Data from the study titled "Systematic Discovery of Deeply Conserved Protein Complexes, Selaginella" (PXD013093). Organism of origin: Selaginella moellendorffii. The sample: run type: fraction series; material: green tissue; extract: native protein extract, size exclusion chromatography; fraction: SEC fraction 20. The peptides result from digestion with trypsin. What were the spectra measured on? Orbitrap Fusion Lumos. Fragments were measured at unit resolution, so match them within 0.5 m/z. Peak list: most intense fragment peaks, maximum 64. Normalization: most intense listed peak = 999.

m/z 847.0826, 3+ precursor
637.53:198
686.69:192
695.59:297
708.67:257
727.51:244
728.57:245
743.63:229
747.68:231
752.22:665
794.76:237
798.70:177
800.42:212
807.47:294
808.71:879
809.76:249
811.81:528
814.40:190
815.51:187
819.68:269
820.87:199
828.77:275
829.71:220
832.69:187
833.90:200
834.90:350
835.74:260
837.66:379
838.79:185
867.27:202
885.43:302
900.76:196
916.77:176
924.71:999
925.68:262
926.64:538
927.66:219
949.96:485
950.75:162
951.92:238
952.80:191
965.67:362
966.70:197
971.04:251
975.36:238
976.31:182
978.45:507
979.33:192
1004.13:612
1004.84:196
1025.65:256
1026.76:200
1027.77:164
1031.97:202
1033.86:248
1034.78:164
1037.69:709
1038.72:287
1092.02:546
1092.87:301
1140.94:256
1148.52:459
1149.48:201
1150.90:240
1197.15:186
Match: MIHNGIEYGDMQLISEAYDVLK, 0.90
Chemical formula: C112H175N27O36S2
Monoisotopic mass: 2538.2134 Da
Precursor mass error: +4.9 ppm
Assignments: 637.53 is y5, 708.67 is y6 +A, 837.66 is y7 +E, 924.71 is y8 +S, 1037.69 is y9 +I, 1150.90 is y10 +L, 1148.52 is y20^2, 695.59 is b12^2, 752.22 is b13^2 +L, 808.71 is b14^2 +I, 916.77 is b16^2 +SE, 1033.86 is b18^2 +AY, 1140.94 is b20^2 +DV, 1197.15 is b21^2 +L, 838.79 is y7 13C, 925.68 is y8 13C, 1038.72 is y9 13C